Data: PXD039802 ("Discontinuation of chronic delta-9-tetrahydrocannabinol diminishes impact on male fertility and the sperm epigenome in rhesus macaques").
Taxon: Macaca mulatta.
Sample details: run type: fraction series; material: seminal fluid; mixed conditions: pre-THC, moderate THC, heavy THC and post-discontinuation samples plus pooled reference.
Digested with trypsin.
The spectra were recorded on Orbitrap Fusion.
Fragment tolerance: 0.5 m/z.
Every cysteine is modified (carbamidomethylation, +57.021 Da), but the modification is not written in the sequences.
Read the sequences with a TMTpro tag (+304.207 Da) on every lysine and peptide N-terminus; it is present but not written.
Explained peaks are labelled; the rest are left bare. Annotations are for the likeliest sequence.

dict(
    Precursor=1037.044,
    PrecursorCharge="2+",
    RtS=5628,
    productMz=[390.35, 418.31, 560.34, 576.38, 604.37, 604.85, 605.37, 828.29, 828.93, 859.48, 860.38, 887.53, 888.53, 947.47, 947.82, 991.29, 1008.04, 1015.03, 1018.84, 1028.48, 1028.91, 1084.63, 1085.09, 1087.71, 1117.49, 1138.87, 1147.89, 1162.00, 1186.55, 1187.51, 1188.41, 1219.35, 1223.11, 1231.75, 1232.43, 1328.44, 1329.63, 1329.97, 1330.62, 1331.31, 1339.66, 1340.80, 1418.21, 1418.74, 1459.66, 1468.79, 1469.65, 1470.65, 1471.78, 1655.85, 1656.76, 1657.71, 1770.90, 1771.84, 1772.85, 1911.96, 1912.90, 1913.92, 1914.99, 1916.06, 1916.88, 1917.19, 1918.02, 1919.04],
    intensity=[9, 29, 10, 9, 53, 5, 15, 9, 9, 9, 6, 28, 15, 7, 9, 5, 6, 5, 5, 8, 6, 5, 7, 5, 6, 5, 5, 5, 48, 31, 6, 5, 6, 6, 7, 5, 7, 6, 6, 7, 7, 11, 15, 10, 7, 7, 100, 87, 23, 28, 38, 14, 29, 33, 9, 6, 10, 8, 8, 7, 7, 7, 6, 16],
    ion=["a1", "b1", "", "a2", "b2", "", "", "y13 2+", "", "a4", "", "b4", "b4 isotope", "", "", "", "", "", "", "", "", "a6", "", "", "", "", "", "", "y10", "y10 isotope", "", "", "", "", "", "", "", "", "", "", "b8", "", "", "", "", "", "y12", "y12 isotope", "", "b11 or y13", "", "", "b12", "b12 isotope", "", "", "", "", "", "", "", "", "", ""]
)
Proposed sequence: LWPWPQNIQTSDQR [70%]